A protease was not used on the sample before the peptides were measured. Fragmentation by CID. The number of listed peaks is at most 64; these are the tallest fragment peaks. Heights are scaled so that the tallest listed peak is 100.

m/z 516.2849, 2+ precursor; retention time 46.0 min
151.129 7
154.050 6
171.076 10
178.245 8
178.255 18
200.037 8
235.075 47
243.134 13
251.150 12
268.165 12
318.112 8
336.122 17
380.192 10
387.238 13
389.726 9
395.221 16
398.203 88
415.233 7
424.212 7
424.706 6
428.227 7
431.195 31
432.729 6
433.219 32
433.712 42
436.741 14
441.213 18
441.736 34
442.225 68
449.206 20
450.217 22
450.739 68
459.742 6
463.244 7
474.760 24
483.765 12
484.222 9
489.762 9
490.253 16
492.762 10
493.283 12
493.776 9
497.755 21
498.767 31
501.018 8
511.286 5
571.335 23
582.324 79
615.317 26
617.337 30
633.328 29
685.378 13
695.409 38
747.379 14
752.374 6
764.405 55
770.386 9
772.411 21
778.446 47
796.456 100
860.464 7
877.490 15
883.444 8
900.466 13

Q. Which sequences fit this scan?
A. GPLFRNSQL
Match probability: 0.99

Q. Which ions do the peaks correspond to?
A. 243.134 [y(2)-NH3] | 268.165 [b(3)] | 387.238 [a(4)] | 415.233 [b(4)] | 441.736 [b(8)-H2O++] | 442.225 [b(8)-NH3++] | 450.739 [b(8)++] | 571.335 [b(5)] | 617.337 [y(5)] | 685.378 [b(6)] | 747.379 [y(6)-NH3] | 764.405 [y(6)] | 772.411 [b(7)] | 860.464 [y(7)-NH3] | 877.490 [y(7)] | 883.444 [b(8)-NH3] | 900.466 [b(8)]
Apparently also in the isolation window: SM[+15.9949]TLAIHEI [z=2] - 235.075 [b(2)] | 336.122 [b(3)] | 398.203 [y(3)] | 449.206 [b(4)] | 511.286 [y(4)] | 582.324 [y(5)] | 633.328 [b(6)] | 695.409 [y(6)] | 770.386 [b(7)] | 796.456 [y(7)]